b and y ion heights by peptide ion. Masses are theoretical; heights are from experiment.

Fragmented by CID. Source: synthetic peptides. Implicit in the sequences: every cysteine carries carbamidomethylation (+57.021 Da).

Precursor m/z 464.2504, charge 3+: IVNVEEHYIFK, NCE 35
965.4727=2% (y7)
639.3299=21% (y10++)
589.7957=100% (y9++)
532.7742=3% (y8++)
483.2400=2% (y7++)
418.7187=1% (y6++)
213.1598=8% (b2)

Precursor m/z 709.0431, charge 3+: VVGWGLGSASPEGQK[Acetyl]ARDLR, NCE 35
1013.5269=2% (y19++)
963.9927=95% (y18++)
935.4819=12% (y17++)
928.5323=2% (y7)
919.4632=2% (b18++)
914.4730=2% (b10)
842.4423=100% (y16++)
827.4410=3% (b9)
813.9315=22% (y15++)
757.3895=47% (y14++)
756.4039=2% (b8)
748.3806=3% (b15++)
728.8788=18% (y13++)
685.3628=9% (y12++)
669.3719=3% (b7)
649.8442=9% (y11++)
612.3504=11% (b6)
606.3282=9% (y10++)
499.2664=3% (b5)
493.2805=2% (y8++)
442.2449=6% (b4)
400.7405=2% (y6++)
288.2030=1% (y2)
256.1656=2% (b3)

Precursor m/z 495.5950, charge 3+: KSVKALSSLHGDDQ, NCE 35
858.3588=5% (y8)
771.3268=3% (y7)
684.2947=5% (y6)
678.8413=41% (y13++)
669.8542=100% (b13++)
635.3253=3% (y12++)
627.4188=2% (b6)
612.3408=18% (b12++)
585.7911=3% (y11++)
571.2107=2% (y5)
554.8273=2% (b11++)
526.3166=9% (b10++)
486.2251=1% (y9++)
457.7871=1% (b9++)
443.2976=3% (b4)
434.1518=3% (y4)
386.1670=1% (y7++)
314.2130=3% (b6++)
262.1034=5% (y2)
147.0764=4% (y1)

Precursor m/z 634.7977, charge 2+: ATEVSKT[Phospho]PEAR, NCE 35
1096.5034=1% (y9)
1094.4766=2% (b10)
1023.4395=12% (b9)
967.4608=10% (y8)
868.3924=38% (y7)
797.3441=21% (b7)
781.3604=10% (y6)
653.2654=7% (y5)
616.3301=38% (b6)
599.2792=11% (y10++)
548.7554=18% (y9++)
547.7419=1% (b10++)
512.2233=2% (b9++)
488.2351=14% (b5)
484.2341=17% (y8++)
472.2514=100% (y4)
434.6999=7% (y7++)
401.2031=13% (b4)
391.1838=2% (y6++)
302.1347=9% (b3)
246.1561=33% (y2)

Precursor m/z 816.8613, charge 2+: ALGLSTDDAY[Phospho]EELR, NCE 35
1458.6036=6% (b13)
1448.5941=7% (y12)
1391.5726=2% (y11)
1345.5195=6% (b12)
1278.4885=100% (y10)
1216.4769=4% (b11)
1191.4565=47% (y9)
1090.4088=46% (y8)
1087.4343=11% (b10)
975.3819=41% (y7)
860.3550=22% (y6)
844.4047=6% (b9)
789.3179=67% (y5)
781.3427=28% (y13++)
773.3676=30% (b8)
724.8007=74% (y12++)
696.2900=36% (y11++)
658.3406=13% (b7)
639.7479=16% (y10++)
596.2319=6% (y9++)
546.2882=25% (y4)
545.7081=6% (y8++)
543.3137=7% (b6)
488.1946=3% (y7++)
442.2660=11% (b5)
417.2456=8% (y3)
355.2340=18% (b4)
288.2030=9% (y2)
242.1499=11% (b3)

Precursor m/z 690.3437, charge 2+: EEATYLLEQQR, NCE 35
1205.5685=7% (b10)
1121.5950=11% (y9)
1077.5099=8% (b9)
1050.5579=13% (y8)
949.5101=48% (y7)
820.4087=21% (b7)
786.4468=74% (y6)
707.3246=12% (b6)
673.3628=98% (y5)
625.8224=2% (y10++)
594.2406=10% (b5)
561.3011=35% (y9++)
560.2787=100% (y4)
525.7825=3% (y8++)
431.2361=45% (y3)
330.1296=5% (b3)
303.1775=14% (y2)
259.0925=3% (b2)

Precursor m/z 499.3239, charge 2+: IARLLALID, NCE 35
864.6029=4% (b8)
813.5193=2% (y7)
751.5189=79% (b7)
657.4182=2% (y6)
638.4348=17% (b6)
567.3977=13% (b5)
454.3136=4% (b4)
432.8051=100% (b8++)
431.2500=7% (y4)
407.2633=17% (y7++)
376.2631=32% (b7++)
360.2129=4% (y3)
341.2296=2% (b3)
247.1288=14% (y2)
227.6604=4% (b4++)
185.1284=1% (b2)

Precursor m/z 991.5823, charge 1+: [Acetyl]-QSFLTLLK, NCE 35
845.4767=27% (b7)
821.5131=49% (y7)
734.4811=18% (y6)
732.3926=25% (b6)
619.3086=87% (b5)
587.4127=23% (y5)
518.2609=100% (b4)
474.3286=45% (y4)
405.1768=96% (b3)
373.2809=63% (y3)

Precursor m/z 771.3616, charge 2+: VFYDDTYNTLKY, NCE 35
1442.6475=2% (y11)
1360.6420=8% (b11)
1295.5790=100% (y10)
1232.5470=88% (b10)
1132.5157=40% (y9)
1119.4629=10% (b9)
1018.4153=19% (b8)
1017.4888=23% (y8)
904.3723=16% (b7)
902.4618=19% (y7)
801.4141=18% (y6)
741.3090=14% (b6)
721.8273=16% (y11++)
680.8246=12% (b11++)
648.2932=45% (y10++)
640.2613=17% (b5)
638.3508=21% (y5)
525.2344=12% (b4)
524.3079=21% (y4)
423.2602=9% (y3)
410.2074=8% (b3)
310.1761=45% (y2)
247.1441=24% (b2)

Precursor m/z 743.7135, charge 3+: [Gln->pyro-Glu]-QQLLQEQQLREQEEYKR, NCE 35
1092.5684=4% (b9)
1028.0107=1% (b16++)
995.5212=9% (y15++)
981.4636=4% (y7)
979.4843=2% (b8)
963.9633=2% (b15++)
938.9792=36% (y14++)
882.4316=100% (b14++)
852.4210=3% (y6)
851.4258=1% (b7)
818.4079=82% (y12++)
817.9103=1% (b13++)
753.8866=17% (y11++)
724.3624=9% (y5)
723.3672=9% (b6)
689.8573=15% (y10++)
625.8280=19% (y9++)
624.8384=1% (b10++)
595.3198=5% (y4)
594.3246=3% (b5)
569.2860=20% (y8++)
466.2773=15% (y3)
426.7141=4% (y6++)
353.1819=33% (b3)
303.2139=1% (y2)
240.0979=8% (b2)